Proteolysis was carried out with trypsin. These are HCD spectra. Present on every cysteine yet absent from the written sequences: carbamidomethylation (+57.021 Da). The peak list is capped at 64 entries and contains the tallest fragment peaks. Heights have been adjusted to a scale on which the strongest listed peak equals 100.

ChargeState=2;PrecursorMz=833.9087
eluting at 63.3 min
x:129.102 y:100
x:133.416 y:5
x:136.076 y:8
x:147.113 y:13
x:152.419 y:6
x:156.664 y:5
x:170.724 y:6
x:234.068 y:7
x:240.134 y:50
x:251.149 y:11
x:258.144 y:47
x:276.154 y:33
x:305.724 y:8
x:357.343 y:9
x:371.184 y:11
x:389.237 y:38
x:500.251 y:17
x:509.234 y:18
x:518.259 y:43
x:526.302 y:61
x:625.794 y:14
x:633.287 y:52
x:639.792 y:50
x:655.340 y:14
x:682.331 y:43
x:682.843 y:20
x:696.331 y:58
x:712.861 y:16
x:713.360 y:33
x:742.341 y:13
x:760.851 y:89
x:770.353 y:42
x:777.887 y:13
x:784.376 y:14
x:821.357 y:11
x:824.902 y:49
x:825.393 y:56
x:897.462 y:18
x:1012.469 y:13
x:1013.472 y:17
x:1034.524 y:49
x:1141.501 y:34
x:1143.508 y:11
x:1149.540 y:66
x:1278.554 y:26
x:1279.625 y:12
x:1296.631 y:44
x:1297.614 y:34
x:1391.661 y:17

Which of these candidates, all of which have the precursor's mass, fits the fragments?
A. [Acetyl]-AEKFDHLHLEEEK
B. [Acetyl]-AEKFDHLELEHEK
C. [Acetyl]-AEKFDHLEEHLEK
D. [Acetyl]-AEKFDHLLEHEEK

C fits best. b and y ions that find a matching peak: 14 for A, 16 for B, 21 for C and 14 for D.

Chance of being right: 99%
Fragment matches: y1 147.11 | y2 276.15 | y3 389.24 | y4 526.30 | y5 655.34 | y6 784.38 | y7 897.46 | y8 1034.52 | y9 1149.54 | y10 1296.63 | y11++ 712.86 | b4 518.26 | b5 633.29 | b6 770.35 | b8 1012.47 | b9 1141.50 | b10 1278.55 | b10++ 639.79 | b11 1391.66 | b11++ 696.33 | b12++ 760.85 | y1-H2O 129.10 | y2-H2O 258.14 | b4-H2O 500.25 | parent-H2O++ 824.90 | parent-NH3++ 825.39 | internal HL 251.15 | internal HLEE 509.23